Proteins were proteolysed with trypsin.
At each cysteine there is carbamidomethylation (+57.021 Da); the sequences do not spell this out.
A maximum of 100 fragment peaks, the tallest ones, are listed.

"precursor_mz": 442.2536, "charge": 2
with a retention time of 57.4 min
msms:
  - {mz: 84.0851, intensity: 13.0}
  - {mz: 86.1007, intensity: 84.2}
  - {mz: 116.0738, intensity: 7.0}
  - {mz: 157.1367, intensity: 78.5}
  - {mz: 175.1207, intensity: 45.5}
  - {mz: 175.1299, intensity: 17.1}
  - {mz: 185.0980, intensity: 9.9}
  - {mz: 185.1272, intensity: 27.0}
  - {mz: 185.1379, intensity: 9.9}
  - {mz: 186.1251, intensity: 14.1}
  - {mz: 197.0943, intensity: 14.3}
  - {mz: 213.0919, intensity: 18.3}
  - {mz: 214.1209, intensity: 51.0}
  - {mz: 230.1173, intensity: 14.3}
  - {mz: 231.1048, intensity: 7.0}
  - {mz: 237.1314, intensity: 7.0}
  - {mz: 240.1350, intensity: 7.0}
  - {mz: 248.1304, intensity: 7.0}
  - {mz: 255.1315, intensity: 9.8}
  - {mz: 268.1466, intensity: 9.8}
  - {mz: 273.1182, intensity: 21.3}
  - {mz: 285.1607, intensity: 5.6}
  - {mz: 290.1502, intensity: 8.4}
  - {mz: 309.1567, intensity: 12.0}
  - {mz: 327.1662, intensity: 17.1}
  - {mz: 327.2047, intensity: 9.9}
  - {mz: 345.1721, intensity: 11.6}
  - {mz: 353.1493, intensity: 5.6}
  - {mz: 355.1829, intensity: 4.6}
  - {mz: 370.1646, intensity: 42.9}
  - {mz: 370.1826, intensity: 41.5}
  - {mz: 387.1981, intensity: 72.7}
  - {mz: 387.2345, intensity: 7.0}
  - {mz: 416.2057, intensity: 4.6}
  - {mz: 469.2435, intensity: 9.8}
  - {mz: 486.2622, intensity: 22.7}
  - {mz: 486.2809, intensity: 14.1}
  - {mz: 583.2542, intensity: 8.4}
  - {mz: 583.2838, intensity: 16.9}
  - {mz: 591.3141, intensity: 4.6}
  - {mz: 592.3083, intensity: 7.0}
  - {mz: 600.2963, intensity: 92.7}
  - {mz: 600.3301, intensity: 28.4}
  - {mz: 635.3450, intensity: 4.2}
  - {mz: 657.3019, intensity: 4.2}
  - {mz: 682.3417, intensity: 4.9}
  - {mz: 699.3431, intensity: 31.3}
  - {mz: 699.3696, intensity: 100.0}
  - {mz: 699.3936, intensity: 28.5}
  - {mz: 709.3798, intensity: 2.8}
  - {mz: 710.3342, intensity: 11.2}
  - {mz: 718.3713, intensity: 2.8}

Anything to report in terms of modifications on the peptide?
Nope.

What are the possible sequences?
  AIVNVPDR	99%

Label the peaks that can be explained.
699.3696 [y6]; 600.2963 [y5]; 387.1981 [y3]; 175.1207 [y1]; 370.1646 [y3-NH3]; 185.1272 [b2]; 486.2622 [y4]; 273.1182 [y2-NH3]; 583.2838 [y5-NH3]; 469.2435 [y4-NH3]; 290.1502 [y2]; 682.3417 [y6-NH3]; 709.3798 [b7]

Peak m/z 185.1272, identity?
m/z 185.1272: b2, the first 2 residues (AI), charge 1+.